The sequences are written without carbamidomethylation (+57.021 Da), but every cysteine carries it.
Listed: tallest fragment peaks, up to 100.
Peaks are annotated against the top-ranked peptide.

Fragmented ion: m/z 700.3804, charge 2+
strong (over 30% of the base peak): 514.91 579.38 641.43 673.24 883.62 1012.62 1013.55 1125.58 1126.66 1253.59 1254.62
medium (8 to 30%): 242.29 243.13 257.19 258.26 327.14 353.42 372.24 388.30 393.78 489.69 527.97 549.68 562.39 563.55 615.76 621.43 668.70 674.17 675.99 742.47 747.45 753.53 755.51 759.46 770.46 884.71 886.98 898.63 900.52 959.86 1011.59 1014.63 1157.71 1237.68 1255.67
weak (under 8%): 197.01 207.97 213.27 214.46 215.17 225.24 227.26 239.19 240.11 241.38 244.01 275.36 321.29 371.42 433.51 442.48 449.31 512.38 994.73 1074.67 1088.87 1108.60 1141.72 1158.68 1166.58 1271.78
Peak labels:
  275.36 y2 +QK
  388.30 y3 +L
  759.46 y6 +NQE
  514.91 y8(2+) +LR
  1157.71 y9 +E
  579.38 y9(2+)
  243.13 b2 +LE
  372.24 b3 +E
  641.43 b5 +LR
  321.29 b5(2+)
  755.51 b6 +N
  883.62 b7 +Q
  1012.62 b8 +E
  1125.58 b9 +L
  563.55 b9(2+)
  1253.59 b10 +Q
  257.19 y2-H2O
  258.26 y2-NH3
  742.47 y6-NH3
  449.31 y7-H2O(2+)
  1011.59 y8-NH3
  225.24 b2-H2O
  1108.60 b9-NH3
  215.17 a2
  884.71 b7+i
  1013.55 b8+i
  1126.66 b9+i
  1158.68 y9+i
Call: LEELRNQELQK (prob. 99%)
Modifications: none; Theoretical neutral mass: 1398.7467 Da; Precursor mass error: -0.3 ppm; Backbone bonds with an ion: 8 of 10; Source protein: Paraspeckle component 1 (Pspc1, Q8R326); Taxon: Mus musculus; Measured neutral mass: 1398.746 Da

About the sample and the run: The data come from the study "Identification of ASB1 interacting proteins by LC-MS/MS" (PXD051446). Sample organism: Mus musculus. The sample: material: testis; treatment: anti-ASB1 immunoprecipitation; extract: immunoprecipitate, in-gel tryptic digest. Protease for the digest: trypsin. Spectra from LTQ Orbitrap Velos. MS2 resolution: low (0.5 m/z tolerance).